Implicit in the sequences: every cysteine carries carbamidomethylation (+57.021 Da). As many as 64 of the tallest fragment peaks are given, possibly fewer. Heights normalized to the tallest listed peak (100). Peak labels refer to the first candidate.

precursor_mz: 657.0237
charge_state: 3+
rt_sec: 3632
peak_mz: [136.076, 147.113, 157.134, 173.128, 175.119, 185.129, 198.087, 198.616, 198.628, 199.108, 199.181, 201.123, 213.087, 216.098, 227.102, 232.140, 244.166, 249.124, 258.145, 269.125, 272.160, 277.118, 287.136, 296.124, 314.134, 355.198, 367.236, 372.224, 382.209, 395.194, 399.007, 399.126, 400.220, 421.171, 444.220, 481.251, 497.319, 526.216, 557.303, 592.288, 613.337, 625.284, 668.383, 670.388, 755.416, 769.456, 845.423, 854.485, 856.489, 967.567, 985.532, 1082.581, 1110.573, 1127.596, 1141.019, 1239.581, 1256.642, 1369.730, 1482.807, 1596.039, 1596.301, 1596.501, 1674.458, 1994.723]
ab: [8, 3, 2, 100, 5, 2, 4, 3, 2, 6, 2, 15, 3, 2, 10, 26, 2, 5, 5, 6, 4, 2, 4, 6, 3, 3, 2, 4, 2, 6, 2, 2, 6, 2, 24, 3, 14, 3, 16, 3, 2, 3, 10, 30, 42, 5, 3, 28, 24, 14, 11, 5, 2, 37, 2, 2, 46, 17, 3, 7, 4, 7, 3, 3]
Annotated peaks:
147.113 y1 +K
244.166 y2 +P
497.319 y4 +PR
668.383 y6 +GN
755.416 y7 +S
854.485 y8 +V
967.567 y9 +L
1127.596 y10 +C
1256.642 y11 +E
1369.730 y12 +L
1482.807 y13 +L
201.123 b2 +TV
258.145 b3 +G
1110.573 y10-NH3
173.128 a2
157.134 int. AL-CO
185.129 int. AL
198.087 int. GAS-H2O
216.098 int. GAS
269.125 int. GNP
272.160 int. SAL
287.136 int. GASA
Match: TVGASALLECLVSGNPRPK (95%)
Formula: C84H145N25O27S
Theoretical neutral mass: 1968.0462 Da
Share of listed intensity explained: 57%
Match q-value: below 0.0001
Source protein: Hemicentin-1 (A0A5K4FDL1)
Measured neutral mass: 1968.049 Da
Order not fixed by the main ion series: T1-V2, A4-A6, G14-N15, P16-R17

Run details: Species: Schistosoma mansoni. Sample details: material: esophageal fragment; time: adult, 45 days after mouse infection. Proteins were subjected to digestion with trypsin.